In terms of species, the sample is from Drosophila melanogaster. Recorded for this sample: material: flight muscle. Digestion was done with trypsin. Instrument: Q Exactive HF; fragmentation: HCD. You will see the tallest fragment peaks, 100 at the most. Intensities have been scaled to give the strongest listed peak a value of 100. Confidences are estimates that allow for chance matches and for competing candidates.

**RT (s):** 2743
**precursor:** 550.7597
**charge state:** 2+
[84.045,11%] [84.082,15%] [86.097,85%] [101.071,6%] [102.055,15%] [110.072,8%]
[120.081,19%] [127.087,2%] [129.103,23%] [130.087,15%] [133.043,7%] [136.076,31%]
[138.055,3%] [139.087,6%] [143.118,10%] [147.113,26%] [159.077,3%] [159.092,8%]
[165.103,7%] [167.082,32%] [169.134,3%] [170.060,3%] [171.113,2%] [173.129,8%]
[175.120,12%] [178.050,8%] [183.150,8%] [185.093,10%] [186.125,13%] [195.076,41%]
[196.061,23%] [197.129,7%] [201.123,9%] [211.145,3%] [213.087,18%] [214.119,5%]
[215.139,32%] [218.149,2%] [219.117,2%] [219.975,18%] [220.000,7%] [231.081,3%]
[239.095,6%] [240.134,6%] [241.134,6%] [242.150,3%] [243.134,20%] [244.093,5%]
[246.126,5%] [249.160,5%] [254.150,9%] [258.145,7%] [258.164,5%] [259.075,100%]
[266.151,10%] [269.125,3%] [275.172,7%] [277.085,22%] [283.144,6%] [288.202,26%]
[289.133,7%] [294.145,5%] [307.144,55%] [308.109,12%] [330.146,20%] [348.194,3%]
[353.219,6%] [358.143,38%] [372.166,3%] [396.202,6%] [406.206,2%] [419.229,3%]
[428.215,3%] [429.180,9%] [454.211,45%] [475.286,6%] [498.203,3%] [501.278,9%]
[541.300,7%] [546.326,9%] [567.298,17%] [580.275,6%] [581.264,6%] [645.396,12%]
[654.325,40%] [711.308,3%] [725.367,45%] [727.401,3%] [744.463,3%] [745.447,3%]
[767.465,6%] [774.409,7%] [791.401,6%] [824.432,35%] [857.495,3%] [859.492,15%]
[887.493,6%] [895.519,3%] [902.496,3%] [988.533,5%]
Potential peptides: {"EM(+15.99)VASIFC(+57.02)K": 0.99}
Modifications: oxidation on M2 and carbamidomethylation on C8 | Share of listed intensity explained: 55% | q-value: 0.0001 | Taxon: Drosophila melanogaster | Neutral mass: 1099.505 Da
Ion assignments: 147.113 [y1] | 307.144 [y2] | 454.211 [y3] | 567.298 [y4] | 654.325 [y5] | 725.367 [y6] | 824.432 [y7] | 277.085 [b2] | 129.103 [y1-H2O] | 130.087 [y1-NH3] | 289.133 [y2-H2O] | 213.087 [b2-CH4SO] | 259.075 [b2-H2O] | 358.143 [b3-H2O] | 429.180 [b4-H2O] | 102.055 [a1] | 143.118 [VA-CO internal] | 159.077 [AS internal] | 171.113 [VA internal] | 173.129 [SI-CO internal] | 201.123 [SI internal] | 240.134 [VAS-H2O internal] | 258.145 [VAS internal] | 308.109 [FC(+57.02) internal] | 348.194 [SIF internal] | 419.229 [ASIF internal] | 84.045 [imm(E-H2O)] | 84.082 [imm(K-NH3)] | 86.097 [imm(L/I)] | 120.081 [imm(F)] | 133.043 [imm(C(cam))]